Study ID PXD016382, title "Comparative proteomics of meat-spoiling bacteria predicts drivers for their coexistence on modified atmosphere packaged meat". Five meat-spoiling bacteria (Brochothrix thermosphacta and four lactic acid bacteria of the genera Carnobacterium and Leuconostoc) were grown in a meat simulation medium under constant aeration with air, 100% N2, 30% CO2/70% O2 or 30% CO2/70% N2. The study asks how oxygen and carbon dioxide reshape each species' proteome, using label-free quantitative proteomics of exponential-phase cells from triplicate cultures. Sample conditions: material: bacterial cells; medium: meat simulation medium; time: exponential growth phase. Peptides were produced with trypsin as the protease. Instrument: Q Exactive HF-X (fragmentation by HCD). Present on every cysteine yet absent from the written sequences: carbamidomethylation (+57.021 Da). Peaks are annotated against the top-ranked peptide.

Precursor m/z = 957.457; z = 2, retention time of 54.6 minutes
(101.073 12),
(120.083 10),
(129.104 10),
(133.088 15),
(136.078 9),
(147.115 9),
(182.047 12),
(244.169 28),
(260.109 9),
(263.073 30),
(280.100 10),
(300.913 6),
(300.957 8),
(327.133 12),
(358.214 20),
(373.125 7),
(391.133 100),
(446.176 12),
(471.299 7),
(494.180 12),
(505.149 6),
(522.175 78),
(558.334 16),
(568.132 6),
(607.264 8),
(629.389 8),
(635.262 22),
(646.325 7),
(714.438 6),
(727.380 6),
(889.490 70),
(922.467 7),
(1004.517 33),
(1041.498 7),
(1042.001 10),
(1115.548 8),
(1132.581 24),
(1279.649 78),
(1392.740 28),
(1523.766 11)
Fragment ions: y(1) +K (147.12), y(2) +P (244.17), y(3) +N (358.21), y(4) +L (471.30), y(5) +S (558.33), y(8) +PYA (889.49), y(9) +D (1004.52), y(10) +Q (1132.58), y(11) +F (1279.65), y(12) +I (1392.74), y(13) +M (1523.77), b(2) +DM[Oxidation] (263.07), b(3) +Q (391.13), b(4) +M (522.18), b(5) +I (635.26), y(1)-H2O (129.10), y(10)-NH3 (1115.55), b(3)-CH4SO (327.13), b(3)-H2O (373.13), b(4)-NH3 (505.15), a(4) (494.18), a(5) (607.26), QM internal (260.11), PYASLN internal (646.33), imm. Q (101.07), imm. F (120.08), imm. Y (136.08)
Sequence: DM[Oxidation]QMIFQDPYASLNPK
P(correct): 0.99
Modified residues: oxidation on M2
Chemical formula: C84H128N20O27S2
Calculated mass: 1912.8699 Da
Backbone bonds with an ion: 12 of 15
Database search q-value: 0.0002
Source protein: ATP-binding cassette domain-containing protein (RAK27_07300, A0AAW9JS76)
Organism: Carnobacterium maltaromaticum
Stretches of unproven order: D1-M2, P9-A11